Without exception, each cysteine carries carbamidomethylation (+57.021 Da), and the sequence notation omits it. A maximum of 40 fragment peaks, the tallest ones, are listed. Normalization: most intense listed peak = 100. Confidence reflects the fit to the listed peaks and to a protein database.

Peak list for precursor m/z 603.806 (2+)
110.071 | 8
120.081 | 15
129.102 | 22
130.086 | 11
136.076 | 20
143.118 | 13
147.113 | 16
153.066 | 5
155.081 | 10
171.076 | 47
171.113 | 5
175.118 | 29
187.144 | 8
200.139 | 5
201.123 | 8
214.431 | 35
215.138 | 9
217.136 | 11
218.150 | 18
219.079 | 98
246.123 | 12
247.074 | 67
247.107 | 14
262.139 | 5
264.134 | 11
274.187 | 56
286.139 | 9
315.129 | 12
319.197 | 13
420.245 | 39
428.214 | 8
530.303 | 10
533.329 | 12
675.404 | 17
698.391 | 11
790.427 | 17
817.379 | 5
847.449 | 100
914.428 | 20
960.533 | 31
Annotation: 147.113 [y1] | 218.150 [y2] | 319.197 [y3] | 420.245 [y4] | 533.329 [y5] | 675.404 [y7] | 790.427 [y8] | 847.449 [y9] | 960.533 [y10] | 247.074 [b2] | 129.102 [y1-H2O] | 130.086 [y1-NH3] | 200.139 [y2-H2O] | 201.123 [y2-NH3] | 219.079 [a2] | 143.118 [IG-CO internal] | 171.113 [IG internal] | 187.144 [IT-CO internal] | 215.138 [IT internal] | 286.139 [IGD internal] | 315.129 [GDAA internal]
Potential peptides:
#1 DMIGDAAITTAK 0.99
Modifications: none | Explained intensity: 61% | Backbone bonds with an ion: 9 of 11 | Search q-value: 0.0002 | Measured neutral mass: 1205.597 Da | Order not shown by the fragments: D1-M2

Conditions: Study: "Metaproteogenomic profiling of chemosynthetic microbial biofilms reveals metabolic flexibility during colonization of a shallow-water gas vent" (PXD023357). Sample conditions: organism: microbial mat metagenome (Epsilon- and Gammaproteobacteria); material: filamentous microbial biofilm; setting: shallow-water marine gas vent, about 3 m depth; extract: total protein, Laemmli buffer and urea, in-gel trypsin digest; method: label-free nanoLC-MS/MS, C18, Q Exactive HF, data-dependent acquisition. Peptides were produced with trypsin as the protease.